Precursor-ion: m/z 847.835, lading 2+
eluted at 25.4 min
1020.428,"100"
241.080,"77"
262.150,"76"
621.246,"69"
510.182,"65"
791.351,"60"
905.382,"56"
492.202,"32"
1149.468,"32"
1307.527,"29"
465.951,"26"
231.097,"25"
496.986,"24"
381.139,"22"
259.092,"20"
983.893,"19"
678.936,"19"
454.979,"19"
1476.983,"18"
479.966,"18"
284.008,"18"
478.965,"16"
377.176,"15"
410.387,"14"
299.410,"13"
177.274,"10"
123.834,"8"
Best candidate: EEEGTEDNGLEDDSR
Est. probability: 99%
Monoisotopic mass: 1693.6551 Da
Source protein: Scaffold attachment factor B2 (SAFB2, Q14151)
Residues: 96-110
Precursor neutral mass: 1693.655 Da
Peaks accounted for: y2 +SR 262.150; y3 +D 377.176; y4 +D 492.202; y5 +E 621.246; y7 +GL 791.351; y8 +N 905.382; y9 +D 1020.428; y10 +E 1149.468; y12 +GT 1307.527; b2 +EE 259.092; b2-H2O 241.080; a2 231.097

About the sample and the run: The origin of the sample is Homo sapiens. Precursors were fragmented using HCD.